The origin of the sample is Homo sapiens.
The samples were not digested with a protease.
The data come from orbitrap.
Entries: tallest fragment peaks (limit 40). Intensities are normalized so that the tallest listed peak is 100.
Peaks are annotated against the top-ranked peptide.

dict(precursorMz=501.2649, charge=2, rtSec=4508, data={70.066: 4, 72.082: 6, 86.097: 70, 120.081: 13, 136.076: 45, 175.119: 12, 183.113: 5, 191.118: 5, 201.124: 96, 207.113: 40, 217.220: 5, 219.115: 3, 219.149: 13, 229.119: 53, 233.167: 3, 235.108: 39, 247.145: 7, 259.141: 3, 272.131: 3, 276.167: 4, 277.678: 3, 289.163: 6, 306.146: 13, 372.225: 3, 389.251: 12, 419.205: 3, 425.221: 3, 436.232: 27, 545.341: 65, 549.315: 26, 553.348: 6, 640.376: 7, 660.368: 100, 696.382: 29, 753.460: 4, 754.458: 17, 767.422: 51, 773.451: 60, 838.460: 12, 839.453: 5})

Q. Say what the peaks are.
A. 175.119 is y1 +R | 289.163 is y3 +GG | 436.232 is y4 +F | 549.315 is y5 +I | 696.382 is y6 +F | 767.422 is y7 +A | 838.460 is y8 +A | 235.108 is b2 +YA | 306.146 is b3 +A | 419.205 is y4-NH3 | 207.113 is a2 | 191.118 is int(AF-CO) | 219.115 is int(AF) | 86.097 is imm L/I | 120.081 is imm F | 136.076 is imm Y

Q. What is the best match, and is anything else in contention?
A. YAAFIFGGR (0.99)

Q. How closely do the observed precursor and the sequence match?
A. Referenced to the computed m/z of 501.2638, the error is +2.2 ppm.

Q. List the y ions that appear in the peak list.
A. y1, y3, y4, y5, y6, y7 and y8.